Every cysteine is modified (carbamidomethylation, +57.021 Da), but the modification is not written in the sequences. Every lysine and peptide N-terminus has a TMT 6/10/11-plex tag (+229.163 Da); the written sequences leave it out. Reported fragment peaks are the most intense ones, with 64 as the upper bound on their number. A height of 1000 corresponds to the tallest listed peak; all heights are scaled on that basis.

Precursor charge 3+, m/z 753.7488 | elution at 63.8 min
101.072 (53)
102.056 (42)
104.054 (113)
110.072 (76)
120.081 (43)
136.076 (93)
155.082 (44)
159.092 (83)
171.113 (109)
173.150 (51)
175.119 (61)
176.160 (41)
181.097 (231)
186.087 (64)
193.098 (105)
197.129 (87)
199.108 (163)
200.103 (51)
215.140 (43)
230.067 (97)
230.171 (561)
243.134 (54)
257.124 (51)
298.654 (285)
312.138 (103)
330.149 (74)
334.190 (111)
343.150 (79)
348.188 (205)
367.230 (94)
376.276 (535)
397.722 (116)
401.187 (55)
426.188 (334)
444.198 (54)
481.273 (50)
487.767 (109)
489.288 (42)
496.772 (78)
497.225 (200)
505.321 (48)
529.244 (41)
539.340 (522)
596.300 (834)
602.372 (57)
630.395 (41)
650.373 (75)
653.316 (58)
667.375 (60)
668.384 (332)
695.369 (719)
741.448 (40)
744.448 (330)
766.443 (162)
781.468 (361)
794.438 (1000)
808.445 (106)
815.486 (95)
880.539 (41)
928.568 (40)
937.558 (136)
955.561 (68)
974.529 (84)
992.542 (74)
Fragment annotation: imm Q 101.072 | imm E 102.056 | imm M 104.054 | imm H 110.072 | imm Y 136.076 | internal PT-CO 171.113 | internal PT-H2O 181.097 | internal QG 186.087 | internal VP 197.129 | internal PT 199.108 | internal AQ 200.103 | internal LE-CO 215.140 | tag ion 230.171 | internal LE 243.134 | internal AQG 257.124 | b3++ 298.654 | internal PTM-H2O 312.138 | internal PTM 330.149 | b4++ 348.188 | b1 367.230 | y1 376.276 | b5++ 397.722 | internal PTMA 401.187 | b2 481.273 | b7-H2O++ 487.767 | b7++ 496.772 | internal PTMAQ 529.244 | y2 539.340 | b3 596.300 | y3-H2O 650.373 | a4 667.375 | y3 668.384 | b4 695.369 | a5 766.443 | y4 781.468 | b5 794.438 | y5 880.539 | y6 937.558 | b7-H2O 974.529 | b7 992.542
Interpretation: HNDVVPTMAQGVLEYK
Match probability: 70%
Alternatives: HNDVVPTMAQGVIEYK, 30%
The I/L forms fit the peaks equally well.

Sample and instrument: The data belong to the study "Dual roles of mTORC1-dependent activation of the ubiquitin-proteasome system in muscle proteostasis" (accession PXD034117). Sample from Mus musculus. enzyme=trypsin. These spectra were measured on Q Exactive HF.